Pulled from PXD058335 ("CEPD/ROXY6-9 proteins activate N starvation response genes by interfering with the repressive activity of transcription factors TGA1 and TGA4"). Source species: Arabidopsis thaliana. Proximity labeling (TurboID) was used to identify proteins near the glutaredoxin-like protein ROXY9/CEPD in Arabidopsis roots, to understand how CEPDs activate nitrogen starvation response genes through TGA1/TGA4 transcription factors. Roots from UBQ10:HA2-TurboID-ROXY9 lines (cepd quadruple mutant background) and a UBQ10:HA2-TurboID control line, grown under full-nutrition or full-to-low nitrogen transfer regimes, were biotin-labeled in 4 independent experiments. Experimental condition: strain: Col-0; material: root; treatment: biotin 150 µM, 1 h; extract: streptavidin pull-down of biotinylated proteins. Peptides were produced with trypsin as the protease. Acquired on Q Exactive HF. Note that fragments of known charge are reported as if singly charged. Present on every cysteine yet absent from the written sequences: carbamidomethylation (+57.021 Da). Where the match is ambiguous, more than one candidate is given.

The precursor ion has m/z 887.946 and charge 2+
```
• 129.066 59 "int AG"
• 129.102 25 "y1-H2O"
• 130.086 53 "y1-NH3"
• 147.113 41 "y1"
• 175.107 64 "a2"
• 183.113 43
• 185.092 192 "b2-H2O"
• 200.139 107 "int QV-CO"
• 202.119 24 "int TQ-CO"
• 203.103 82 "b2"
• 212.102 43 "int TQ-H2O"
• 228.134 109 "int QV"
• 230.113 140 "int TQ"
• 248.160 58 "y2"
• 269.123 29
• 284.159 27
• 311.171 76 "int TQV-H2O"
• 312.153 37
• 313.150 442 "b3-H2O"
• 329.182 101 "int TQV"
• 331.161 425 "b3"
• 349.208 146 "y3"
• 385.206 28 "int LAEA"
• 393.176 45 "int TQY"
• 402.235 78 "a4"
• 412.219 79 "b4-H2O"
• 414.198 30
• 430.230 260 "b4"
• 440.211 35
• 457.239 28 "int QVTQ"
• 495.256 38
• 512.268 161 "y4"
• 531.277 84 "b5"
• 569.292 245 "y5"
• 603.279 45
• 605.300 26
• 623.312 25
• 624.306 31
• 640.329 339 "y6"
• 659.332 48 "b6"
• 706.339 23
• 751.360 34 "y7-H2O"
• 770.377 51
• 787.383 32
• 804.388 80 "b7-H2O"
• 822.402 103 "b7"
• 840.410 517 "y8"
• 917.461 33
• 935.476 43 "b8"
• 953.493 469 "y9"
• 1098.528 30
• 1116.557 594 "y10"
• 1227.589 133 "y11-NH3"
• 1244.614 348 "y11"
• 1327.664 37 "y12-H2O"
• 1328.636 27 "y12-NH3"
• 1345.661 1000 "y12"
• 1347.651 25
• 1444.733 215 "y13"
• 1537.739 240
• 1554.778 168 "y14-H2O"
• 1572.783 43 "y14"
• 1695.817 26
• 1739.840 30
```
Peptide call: TTQVTQYLAEAGYTTK
Reliability: 99%
Elemental formula: C78H123N19O28 | Share of listed intensity explained: 90% | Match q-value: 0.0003